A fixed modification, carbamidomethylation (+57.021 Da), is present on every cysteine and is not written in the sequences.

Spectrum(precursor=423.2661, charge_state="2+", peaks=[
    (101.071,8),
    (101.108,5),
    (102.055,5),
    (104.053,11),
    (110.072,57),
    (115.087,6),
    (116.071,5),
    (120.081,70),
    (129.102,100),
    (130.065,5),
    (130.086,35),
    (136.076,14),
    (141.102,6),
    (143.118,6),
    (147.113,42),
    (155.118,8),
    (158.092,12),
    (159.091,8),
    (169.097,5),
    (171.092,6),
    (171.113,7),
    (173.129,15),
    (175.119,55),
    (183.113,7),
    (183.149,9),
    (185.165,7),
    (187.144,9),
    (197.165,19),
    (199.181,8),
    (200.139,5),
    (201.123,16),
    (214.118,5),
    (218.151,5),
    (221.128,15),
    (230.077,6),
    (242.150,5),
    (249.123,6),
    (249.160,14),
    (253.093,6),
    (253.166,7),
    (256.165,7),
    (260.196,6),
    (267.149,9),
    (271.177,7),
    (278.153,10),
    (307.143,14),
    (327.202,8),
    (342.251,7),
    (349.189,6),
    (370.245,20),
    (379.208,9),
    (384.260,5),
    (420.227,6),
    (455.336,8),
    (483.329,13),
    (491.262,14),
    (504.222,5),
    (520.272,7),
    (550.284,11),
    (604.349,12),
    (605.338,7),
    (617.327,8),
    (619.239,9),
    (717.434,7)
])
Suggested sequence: KLLAAAMK (99%)
Modifications: none
Mass error: -3.3 ppm
Backbone bonds with an ion: 7 of 7
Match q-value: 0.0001
Protein match: Small ribosomal subunit protein uS4m (NAM9, Q7SA90)
Position in protein: 207-214
Protein's organism: Neurospora crassa
Neutral mass: 844.518 Da
Order taken from the database: none
Fragment matches:
m/z 101.108: a1
m/z 104.053: imm M
m/z 129.102: y1-H2O
m/z 130.086: y1-NH3
m/z 147.113: y1
m/z 278.153: y2
m/z 349.189: y3
m/z 420.227: y4
m/z 491.262: y5
m/z 604.349: y6
m/z 717.434: y7

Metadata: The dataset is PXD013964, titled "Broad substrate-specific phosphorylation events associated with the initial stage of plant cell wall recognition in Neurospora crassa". Species: Neurospora crassa. Sample details: strain: FGSC 2489; genotype: wild type; medium: Vogel's salts, pre-grown on 2% sucrose; treatment: glucomannodextrins; dose: 2 mM; time: 2 minute. The proteins were cleaved with trypsin. The mass spectrometer was Q Exactive.